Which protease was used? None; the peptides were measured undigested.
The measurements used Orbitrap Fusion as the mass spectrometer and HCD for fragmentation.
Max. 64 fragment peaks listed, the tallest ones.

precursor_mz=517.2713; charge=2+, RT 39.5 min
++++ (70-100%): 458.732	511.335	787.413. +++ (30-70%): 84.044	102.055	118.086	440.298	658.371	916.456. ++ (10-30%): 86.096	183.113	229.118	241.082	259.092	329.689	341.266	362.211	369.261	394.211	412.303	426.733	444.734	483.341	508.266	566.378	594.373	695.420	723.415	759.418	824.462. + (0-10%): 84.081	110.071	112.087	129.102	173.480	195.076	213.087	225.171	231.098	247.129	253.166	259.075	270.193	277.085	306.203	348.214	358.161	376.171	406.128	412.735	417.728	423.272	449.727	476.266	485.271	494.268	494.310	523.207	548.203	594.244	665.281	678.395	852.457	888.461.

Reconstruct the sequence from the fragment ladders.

From precursor m/z 517.2713 and charge 2+, the neutral mass comes to 1032.528 Da.

y ladder (C-terminus first), start = water + proton (19.018):
y1 118.086: +99.068 = V
y2 247.129: +129.043 = E
y3 376.171: +129.042 = E
y4 523.207: +147.036 = M(+15.99)
y5 594.244: +71.037 = A
y6 665.281: +71.037 = A
Whole peptide (MH+) minus the last y ion: 368.25 = an open gap

The b ladder begins at 1.007 (a proton) and is read from the N-terminus:
b2 270.193: +269.186 = a gap that may be L/I + R (this step gives no order)
b3 369.261: +99.068 = V
b4 440.298: +71.037 = A
b5 511.335: +71.037 = A
b6 658.371: +147.036 = M(+15.99)
b7 787.413: +129.042 = E
b8 916.456: +129.043 = E
The last b ion falls 99.07 short of MH+ minus water, which corresponds to V

So far the sequence reads (269.186 Da)VAAM(+15.99)EEV, with masses in place of the unread parts.

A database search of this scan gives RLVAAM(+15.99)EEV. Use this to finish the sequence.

RL weighs 269.185, for the gap of 269.186.
The peptide's calculated mass is 1032.527 Da.

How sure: confident
Assignments: E-H2O immonium 84.04, L/I immonium 86.10, E immonium 102.06, R-NH3 immonium 112.09, y_1 118.09, y_2-H2O 229.12, internal EE-CO 231.10, internal EE-H2O 241.08, y_2 247.13, b_2-NH3 253.17, internal M(+15.99)E-H2O 259.08, internal EE 259.09, b_2 270.19, internal M(+15.99)E 277.09, b_6^2+ 329.69, a_3 341.27, y_3-H2O 358.16, b_3 369.26, y_3 376.17, b_7^2+ 394.21, internal M(+15.99)EE 406.13, a_4 412.30, b_4-NH3 423.27, b_4 440.30, b_8-H2O^2+ 449.73, b_8^2+ 458.73, a_5 483.34, p-CH4SO^2+ 485.27, b_5-NH3 494.31, p-H2O^2+ 508.27, b_5 511.34, y_4 523.21, y_5 594.24, b_6-CH4SO 594.37, b_6 658.37, y_6 665.28, b_7-CH4SO 723.42, a_7 759.42, b_7 787.41, b_8-CH4SO 852.46, a_8 888.46, b_8 916.46